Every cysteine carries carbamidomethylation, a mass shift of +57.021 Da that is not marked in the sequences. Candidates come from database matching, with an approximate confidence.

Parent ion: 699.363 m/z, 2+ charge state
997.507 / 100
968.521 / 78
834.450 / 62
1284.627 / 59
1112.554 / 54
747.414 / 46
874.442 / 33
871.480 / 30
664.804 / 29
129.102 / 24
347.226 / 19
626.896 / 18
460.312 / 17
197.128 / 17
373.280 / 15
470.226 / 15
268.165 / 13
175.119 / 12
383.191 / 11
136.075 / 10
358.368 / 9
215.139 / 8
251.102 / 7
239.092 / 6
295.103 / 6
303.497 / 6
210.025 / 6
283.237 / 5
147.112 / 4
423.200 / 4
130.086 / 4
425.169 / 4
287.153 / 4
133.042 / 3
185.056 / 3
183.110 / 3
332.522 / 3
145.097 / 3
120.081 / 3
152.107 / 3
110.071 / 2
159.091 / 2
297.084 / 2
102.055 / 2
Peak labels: 147.112 y1 +K, 347.226 y3 +SI, 460.312 y4 +L, 747.414 y7 +SEA, 834.450 y8 +S, 997.507 y9 +Y, 1112.554 y10 +D, 1284.627 y12 +TA, 215.139 b2 +LT, 129.102 y1-H2O, 130.086 y1-NH3, 197.128 b2-H2O, 268.165 b3-H2O, 383.191 b4-H2O, 251.102 int. YS, 102.055 Imm-E, 136.075 Imm-Y
Sequence: LTADYSSEALSIK (99%)
Modifications: none
Formula: C61H100N14O23
Calculated monoisotopic mass: 1396.7086 Da
Intensity explained: 60%
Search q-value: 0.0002
Source protein: Uncharacterized protein (CHLRE_01g013700v5, A8HPF4)
Protein positions: 113-125
Taxon: Chlamydomonas reinhardtii

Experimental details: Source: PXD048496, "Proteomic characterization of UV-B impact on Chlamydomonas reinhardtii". Source species: Chlamydomonas reinhardtii. Sample details: material: cells, membrane-enriched pellet; treatment: UV-B; time: 16 h; medium: High Salt Medium. The sample was digested using trypsin. MS instrument: Q Exactive HF.